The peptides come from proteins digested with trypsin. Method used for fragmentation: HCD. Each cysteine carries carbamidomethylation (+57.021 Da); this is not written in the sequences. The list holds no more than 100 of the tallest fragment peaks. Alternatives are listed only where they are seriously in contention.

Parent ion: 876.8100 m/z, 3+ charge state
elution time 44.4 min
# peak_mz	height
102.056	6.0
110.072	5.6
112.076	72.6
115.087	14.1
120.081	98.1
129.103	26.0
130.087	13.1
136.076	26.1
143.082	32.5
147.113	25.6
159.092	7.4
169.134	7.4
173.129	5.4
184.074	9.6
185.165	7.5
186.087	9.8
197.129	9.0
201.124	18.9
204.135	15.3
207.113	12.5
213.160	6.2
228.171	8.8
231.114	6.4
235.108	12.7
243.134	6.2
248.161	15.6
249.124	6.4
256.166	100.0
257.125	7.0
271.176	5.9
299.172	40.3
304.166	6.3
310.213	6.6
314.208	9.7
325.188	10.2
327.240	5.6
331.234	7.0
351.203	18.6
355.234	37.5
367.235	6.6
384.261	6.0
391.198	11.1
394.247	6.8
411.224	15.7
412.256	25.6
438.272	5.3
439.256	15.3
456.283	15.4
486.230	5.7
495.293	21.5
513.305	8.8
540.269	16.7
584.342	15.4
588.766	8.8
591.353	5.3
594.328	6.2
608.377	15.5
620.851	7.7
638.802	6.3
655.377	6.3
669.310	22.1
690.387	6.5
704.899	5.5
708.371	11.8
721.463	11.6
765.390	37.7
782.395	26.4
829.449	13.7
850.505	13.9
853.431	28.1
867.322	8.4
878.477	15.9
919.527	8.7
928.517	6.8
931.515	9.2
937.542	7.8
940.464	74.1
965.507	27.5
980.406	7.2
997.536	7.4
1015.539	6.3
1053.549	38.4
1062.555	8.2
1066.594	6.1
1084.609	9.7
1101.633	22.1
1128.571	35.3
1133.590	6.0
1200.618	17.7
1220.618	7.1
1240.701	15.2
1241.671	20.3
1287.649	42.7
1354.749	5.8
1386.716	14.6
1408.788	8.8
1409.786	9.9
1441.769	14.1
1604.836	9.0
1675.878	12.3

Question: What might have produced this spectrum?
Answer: [+43.0058]-VLVTGAAGQIAYSLLYSIGNGSVFGK
Reliability: near certain, 99%

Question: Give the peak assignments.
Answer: a1 115.09, imm. F 120.08, y1-H2O 129.10, y1-NH3 130.09, imm. Y 136.08, b1 143.08, y1 147.11, int(VT-CO) 173.13, int(LV-CO) 185.17, int(GQ) 186.09, int(VT) 201.12, y2 204.14, int(AY-CO) 207.11, int(LV) 213.16, a2 228.17, int(AY) 235.11, b2 256.17, int(AGQ) 257.13, int(GQI) 299.17, int(VFG) 304.17, int(LVT) 314.21, a3 327.24, y3 351.20, b3 355.23, int(GSVF) 391.20, b4-H2O 438.27, b4 456.28, b5-H2O 495.29, b5 513.31, b6 584.34, y6 594.33, b7 655.38, y7 708.37, y8 765.39, y25+++ 829.45, y9 878.48, y10 965.51, y11 1128.57, y13 1354.75, y14 1441.77, y15 1604.84, y16 1675.88